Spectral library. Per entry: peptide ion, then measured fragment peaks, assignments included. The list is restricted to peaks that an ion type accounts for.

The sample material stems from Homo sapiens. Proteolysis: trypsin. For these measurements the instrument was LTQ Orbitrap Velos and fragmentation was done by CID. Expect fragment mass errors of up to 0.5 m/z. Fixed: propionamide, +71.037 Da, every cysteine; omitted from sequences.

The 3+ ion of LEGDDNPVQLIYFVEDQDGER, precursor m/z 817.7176
361.27: 0.293 "y(3)" / 476.30: 0.172 "y(4)"
541.46: 0.401 "b(10)++" / 597.99: 0.381 "b(11)++"
604.45: 0.144 "y(5)" / 679.64: 1.000 "b(12)++"
686.18: 0.239 "y(11)++" / 702.35: 0.108 "y(6)-NH3"
713.45: 0.159 "a(7)" / 719.34: 0.228 "y(6)"
742.84: 0.453 "y(12)++" / 867.07: 0.194 "b(15)++"
947.53: 0.605 "y(8)" / 948.54: 0.353 "y(8) M+1"
961.64: 0.189 "y(16)++" / 1081.67: 0.267 "b(10)"
1082.77: 0.131 "b(10) M+1" / 1094.63: 0.201 "y(9)"
Posterior probability: 0.99